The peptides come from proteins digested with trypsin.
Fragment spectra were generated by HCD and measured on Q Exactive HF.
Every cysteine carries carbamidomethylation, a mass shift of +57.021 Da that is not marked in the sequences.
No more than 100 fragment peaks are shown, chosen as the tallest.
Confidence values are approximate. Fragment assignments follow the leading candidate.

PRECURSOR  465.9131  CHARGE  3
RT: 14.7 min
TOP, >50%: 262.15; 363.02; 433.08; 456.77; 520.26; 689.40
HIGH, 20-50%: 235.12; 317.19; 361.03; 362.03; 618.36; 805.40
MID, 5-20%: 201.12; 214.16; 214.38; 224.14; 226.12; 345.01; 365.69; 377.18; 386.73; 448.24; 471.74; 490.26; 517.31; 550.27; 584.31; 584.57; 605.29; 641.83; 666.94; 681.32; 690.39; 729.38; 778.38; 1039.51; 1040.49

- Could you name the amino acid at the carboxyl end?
  Arginine (R)

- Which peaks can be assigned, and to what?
  262.15 = y2, 377.18 = y3, 490.26 = y4, 605.29 = y5, 805.40 = y6, 471.74 = y7++, 1039.51 = y8, 520.26 = y8++, 584.31 = y9++, 641.83 = y10++, 201.12 = a2

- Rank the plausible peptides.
  LDKPHK[Lactyl]DLDSR, highly likely, 90%

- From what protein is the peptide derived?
  Zinc finger MYM-type protein 4 (ZMYM4, Q5VZL5), residues 183 to 193.

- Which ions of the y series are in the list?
  y2, y3, y4, y5, y6, y7, y8, y9 and y10.

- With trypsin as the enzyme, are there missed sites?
  Count: 0.

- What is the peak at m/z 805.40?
  The identity of the m/z 805.40 peak is y6: the last 6 residues (KDLDSR), charge 1+.